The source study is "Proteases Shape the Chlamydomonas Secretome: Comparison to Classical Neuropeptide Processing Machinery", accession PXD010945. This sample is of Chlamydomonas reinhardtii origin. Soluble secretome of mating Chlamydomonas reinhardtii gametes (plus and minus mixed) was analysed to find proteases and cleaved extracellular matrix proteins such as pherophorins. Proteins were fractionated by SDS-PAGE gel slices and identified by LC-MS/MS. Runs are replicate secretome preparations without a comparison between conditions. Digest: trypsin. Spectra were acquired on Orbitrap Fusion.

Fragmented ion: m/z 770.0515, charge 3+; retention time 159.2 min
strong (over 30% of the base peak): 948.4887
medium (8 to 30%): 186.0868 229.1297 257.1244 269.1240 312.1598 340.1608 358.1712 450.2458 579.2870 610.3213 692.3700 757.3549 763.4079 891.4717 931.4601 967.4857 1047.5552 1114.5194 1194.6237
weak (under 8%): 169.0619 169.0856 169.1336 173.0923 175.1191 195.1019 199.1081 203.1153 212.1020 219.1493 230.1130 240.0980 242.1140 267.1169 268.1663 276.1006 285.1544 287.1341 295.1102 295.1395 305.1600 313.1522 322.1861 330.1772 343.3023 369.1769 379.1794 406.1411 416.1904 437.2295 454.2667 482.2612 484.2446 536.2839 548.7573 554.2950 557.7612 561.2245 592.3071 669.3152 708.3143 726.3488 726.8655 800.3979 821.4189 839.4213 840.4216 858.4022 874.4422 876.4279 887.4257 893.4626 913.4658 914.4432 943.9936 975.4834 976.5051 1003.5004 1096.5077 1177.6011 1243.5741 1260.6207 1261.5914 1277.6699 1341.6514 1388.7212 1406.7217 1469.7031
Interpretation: AGGATPVDGLQM[Oxidation]FVGQALEQFR
Confidence: very high, 99%
PTMs: oxidation on M12; Calculated monoisotopic mass: 2307.1318 Da; Precursor error: +0.4 ppm; Cleavages seen: 18 of 21; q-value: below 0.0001; Protein match: Uncharacterized protein (CHLRE_08g380201v5, A0A2K3DHZ1); Protein positions: 520-541; Observed mass: 2307.133 Da
Fragment annotation: 175.1191 y1, 322.1861 y2, 450.2458 y3, 579.2870 y4, 692.3700 y5, 763.4079 y6, 891.4717 y7, 948.4887 y8, 1047.5552 y9, 1194.6237 y10, 1341.6514 y11, 1469.7031 y12, 186.0868 b3, 257.1244 b4, 358.1712 b5, 554.2950 b7, 669.3152 b8, 726.3488 b9, 839.4213 b10, 967.4857 b11, 1114.5194 b12, 1261.5914 b13, 305.1600 y2-NH3, 874.4422 y7-NH3, 437.2295 y7-H2O++, 931.4601 y8-NH3, 1177.6011 y10-NH3, 340.1608 b5-H2O, 536.2839 b7-H2O, 821.4189 b10-H2O, 1096.5077 b12-H2O, 1243.5741 b13-H2O, 229.1297 a4, 330.1772 a5, 173.0923 int. AT, 199.1081 int. TP, 212.1020 int. GAT-H2O, 230.1130 int. GAT, 267.1169 int. M[Oxidation]F-CO, 276.1006 int. QM[Oxidation], 285.1544 int. VGQ, 287.1341 int. GGAT, 295.1102 int. M[Oxidation]F, 369.1769 int. PVDG, 482.2612 int. PVDGL, 610.3213 int. PVDGLQ, 840.4216 b10 isotope